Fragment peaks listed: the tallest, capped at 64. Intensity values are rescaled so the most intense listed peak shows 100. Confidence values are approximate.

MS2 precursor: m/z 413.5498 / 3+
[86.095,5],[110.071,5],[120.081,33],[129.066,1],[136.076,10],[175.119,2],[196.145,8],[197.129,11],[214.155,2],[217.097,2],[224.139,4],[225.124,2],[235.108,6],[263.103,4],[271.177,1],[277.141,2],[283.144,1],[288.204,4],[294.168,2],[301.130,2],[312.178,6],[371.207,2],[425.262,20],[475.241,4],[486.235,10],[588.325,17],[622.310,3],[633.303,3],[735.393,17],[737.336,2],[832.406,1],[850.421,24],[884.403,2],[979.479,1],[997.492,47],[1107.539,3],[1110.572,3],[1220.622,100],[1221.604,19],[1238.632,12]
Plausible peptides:
- QLFDFYHRI (confidence 99%)
Mods: none | Elemental formula: C60H83N15O14 | Theoretical neutral mass: 1237.6244 Da | Backbone bonds with an ion: 8 of 8 | Protein match: Galectin-related protein (LGALSL, Q3ZCW2) | Residues: 143-151 | Neutral mass: 1237.628 Da
Marked peaks: 86.095 L/I immonium, 110.071 H immonium, 120.081 F immonium, 136.076 Y immonium, 214.155 a2, 224.139 b2-H2O, 225.124 b2-NH3, 235.108 int(FD-CO), 263.103 int(FD), 271.177 y2-NH3, 288.204 y2, 294.168 int(HR), 301.130 int(YH), 371.207 b3-H2O, 425.262 y3, 486.235 b4-H2O, 588.325 y4, 633.303 b5-H2O, 735.393 y5, 832.406 y6-H2O, 850.421 y6, 979.479 y7-H2O, 997.492 y7, 1107.539 b8, 1110.572 y8, 1238.632 precursor

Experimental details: Sample source (organism): Homo sapiens. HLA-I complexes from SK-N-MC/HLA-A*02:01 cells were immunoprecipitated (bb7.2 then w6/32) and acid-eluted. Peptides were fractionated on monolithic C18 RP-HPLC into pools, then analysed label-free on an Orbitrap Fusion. Conditions of this sample: run type: fraction series; strain: SK-N-MC expressing HLA-A*02:01; material: cells; health: Ewing sarcoma; treatment: untreated; extract: HLA class I peptides (bb7.2 immunoprecipitation); fraction: 10. Which protease was used? None; the peptides were measured undigested. The peptides were measured on Orbitrap Fusion.